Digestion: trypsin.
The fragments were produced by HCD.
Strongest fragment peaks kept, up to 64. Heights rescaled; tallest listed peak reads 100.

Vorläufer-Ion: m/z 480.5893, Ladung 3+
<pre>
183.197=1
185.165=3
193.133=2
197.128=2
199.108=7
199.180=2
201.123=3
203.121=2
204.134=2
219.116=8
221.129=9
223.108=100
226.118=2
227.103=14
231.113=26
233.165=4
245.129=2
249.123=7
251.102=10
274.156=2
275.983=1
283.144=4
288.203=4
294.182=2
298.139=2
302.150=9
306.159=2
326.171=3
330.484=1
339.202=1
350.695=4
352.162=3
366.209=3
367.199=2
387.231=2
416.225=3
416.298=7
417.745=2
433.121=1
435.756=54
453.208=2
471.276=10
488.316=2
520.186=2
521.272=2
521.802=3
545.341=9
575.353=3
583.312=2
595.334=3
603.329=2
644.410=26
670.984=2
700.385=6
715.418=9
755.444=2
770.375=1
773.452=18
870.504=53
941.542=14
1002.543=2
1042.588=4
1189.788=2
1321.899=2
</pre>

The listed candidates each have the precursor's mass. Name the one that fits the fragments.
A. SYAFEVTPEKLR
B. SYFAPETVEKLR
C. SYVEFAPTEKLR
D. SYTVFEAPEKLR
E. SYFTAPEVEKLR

Candidate E. Series b and y, matched ions: 5 for A, 8 for B, 5 for C, 5 for D and 14 for E.

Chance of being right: 0.99
Explained peaks: 199.108: int. PE-CO; 221.129: int. FT-CO; 223.108: a2; 227.103: int. PE; 231.113: int. FT-H2O; 249.123: int. FT; 251.102: b2; 288.203: y2; 298.139: int. APE; 326.171: int. PEV; 387.231: y6²⁺; 416.298: y3; 435.756: y7²⁺; 471.276: y8²⁺; 521.802: y9²⁺; 545.341: y4; 583.312: int. PEVEK; 595.334: y10²⁺; 644.410: y5; 755.444: y6-H2O; 773.452: y6; 870.504: y7; 941.542: y8; 1042.588: y9